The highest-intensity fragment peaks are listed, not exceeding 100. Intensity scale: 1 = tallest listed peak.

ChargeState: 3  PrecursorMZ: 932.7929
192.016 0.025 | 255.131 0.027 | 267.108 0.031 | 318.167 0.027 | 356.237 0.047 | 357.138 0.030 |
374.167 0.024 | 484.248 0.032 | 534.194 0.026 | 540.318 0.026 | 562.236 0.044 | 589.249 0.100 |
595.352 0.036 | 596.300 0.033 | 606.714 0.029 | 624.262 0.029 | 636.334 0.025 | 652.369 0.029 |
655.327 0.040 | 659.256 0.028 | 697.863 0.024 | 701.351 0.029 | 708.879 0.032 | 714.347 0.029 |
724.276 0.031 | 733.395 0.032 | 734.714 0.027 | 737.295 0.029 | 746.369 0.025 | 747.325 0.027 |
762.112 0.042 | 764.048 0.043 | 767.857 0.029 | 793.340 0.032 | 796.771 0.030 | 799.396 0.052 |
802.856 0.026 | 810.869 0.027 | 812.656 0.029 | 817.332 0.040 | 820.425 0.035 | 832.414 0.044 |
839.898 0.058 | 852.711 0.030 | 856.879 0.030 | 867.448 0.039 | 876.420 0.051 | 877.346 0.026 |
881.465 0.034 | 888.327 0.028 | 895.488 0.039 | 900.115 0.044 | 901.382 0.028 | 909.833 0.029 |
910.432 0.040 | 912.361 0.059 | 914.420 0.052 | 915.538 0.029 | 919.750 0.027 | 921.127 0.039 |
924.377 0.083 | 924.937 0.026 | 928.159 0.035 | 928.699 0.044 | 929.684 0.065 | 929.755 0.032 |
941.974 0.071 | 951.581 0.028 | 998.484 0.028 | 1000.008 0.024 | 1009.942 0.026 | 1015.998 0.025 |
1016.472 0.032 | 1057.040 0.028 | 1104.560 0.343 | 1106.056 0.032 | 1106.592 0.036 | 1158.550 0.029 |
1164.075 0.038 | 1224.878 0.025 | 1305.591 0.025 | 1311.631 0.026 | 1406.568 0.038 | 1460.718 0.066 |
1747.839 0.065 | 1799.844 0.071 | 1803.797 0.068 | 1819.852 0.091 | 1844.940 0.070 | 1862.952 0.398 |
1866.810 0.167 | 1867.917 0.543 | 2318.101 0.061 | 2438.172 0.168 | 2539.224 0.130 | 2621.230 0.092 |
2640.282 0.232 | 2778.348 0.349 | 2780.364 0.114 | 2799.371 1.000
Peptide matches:
  VGTTDDPIDSLEHHAEIAKDGSFTIK | 0.90
Modifications: none
Intensity explained: 19%
From protein: Uronate isomerase (uxaC, Q8XAI7)
Position in protein: 154-179
Taxon: Escherichia coli
Specificity: one end was not made by the enzyme
Residues the ladder does not order: V1-G2, P7-I8, S10-H13, H14-E16, I17-A18, K19-D20, S22-K26
Fragment annotation:
| m/z | ion |
|---|---|
| 595.35 | y5 |
| 652.37 | y6 |
| 895.49 | y8 |
| 540.32 | y10(2+) |
| 708.88 | y13(2+) |
| 941.97 | y17(2+) |
| 1104.56 | y20(2+) |
| 2438.17 | y22 |
| 2539.22 | y23 |
| 2640.28 | y24 |
| 589.25 | b6 |
| 799.40 | b8 |
| 914.42 | b9 |
| 1311.63 | y24-H2O(2+) |

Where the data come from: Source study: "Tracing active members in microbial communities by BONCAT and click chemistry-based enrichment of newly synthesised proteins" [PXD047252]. The study covers Saccharomyces cerevisiae and Escherichia coli str. K-12 substr. W3110. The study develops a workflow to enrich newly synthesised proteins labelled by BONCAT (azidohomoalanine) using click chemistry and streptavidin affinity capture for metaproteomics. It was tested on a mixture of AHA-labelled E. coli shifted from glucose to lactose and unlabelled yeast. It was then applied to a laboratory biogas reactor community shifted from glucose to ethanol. Recorded for this sample: extract: newly synthesised protein eluate (amino acid-blocked streptavidin beads). Protease used: trypsin. The mass spectrometer was Bruker Daltonics timsTOF series.